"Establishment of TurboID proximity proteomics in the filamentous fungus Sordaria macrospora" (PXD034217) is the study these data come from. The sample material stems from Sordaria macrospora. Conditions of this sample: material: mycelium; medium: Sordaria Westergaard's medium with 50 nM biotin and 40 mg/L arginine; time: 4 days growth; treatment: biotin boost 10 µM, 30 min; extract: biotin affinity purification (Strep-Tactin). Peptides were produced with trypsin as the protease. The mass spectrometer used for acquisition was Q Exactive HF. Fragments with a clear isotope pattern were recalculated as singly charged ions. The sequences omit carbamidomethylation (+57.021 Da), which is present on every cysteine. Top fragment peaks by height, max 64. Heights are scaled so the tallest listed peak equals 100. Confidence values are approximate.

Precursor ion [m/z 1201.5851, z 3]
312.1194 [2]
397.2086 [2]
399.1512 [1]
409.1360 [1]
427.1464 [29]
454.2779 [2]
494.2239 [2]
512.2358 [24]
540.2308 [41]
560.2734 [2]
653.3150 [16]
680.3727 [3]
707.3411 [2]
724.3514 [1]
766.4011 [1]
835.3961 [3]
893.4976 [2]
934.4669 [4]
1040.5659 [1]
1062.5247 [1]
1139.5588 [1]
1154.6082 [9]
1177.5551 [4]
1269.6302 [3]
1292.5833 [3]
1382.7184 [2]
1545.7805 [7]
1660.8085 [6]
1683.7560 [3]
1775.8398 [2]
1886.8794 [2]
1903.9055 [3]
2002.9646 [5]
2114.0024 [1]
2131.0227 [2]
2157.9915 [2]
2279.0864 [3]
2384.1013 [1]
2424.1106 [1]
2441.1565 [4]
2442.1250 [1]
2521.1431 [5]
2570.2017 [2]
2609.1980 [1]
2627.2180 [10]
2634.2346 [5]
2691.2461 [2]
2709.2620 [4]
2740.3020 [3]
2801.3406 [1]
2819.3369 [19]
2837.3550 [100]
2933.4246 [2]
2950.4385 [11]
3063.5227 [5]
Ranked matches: {"(-17.03)-QAEDILIPLGEYFQVQDDYLDNFGRPEHIGK": "almost certain, 99%"}
Modified residues: cyclisation to pyroglutamate on the N-terminus; Chemical formula: C164H240N40O52; Theoretical neutral mass: 3601.7365 Da; Share of listed intensity explained: 88%; Species: Sordaria macrospora; Precursor neutral mass: 3601.733 Da; Residues the ladder does not order: Q1-E3, G24-R25, P26-E27, H28-K31
Ions assigned: 2837.3550 is y24; 540.2308 is b5; 427.1464 is b4; 512.2358 is a5; 2819.3369 is y24-H2O; 653.3150 is b6; 2950.4385 is y25; 2627.2180 is y22; 1154.6082 is y10; 1545.7805 is y13; 1660.8085 is y14; 2002.9646 is y17; 3063.5227 is y26; 2441.1565 is y20; 680.3727 is y6; 1903.9055 is y16; 2740.3020 is y23; 1269.6302 is y11; 397.2086 is int. PLGE; 707.3411 is int. PLGEYF; 893.4976 is y8; 2933.4246 is y25-NH3; 312.1194 is b3; 2131.0227 is y18; 1382.7184 is y12; 1775.8398 is y15; 560.2734 is int. PLGEY; 454.2779 is y4; 2570.2017 is y21; 1886.8794 is y16-NH3; 2609.1980 is y22-H2O; 409.1360 is b4-H2O; 1040.5659 is y9; 2424.1106 is y20-NH3; 1139.5588 is y19^2+; 766.4011 is b7; 2114.0024 is y18-NH3; 399.1512 is a4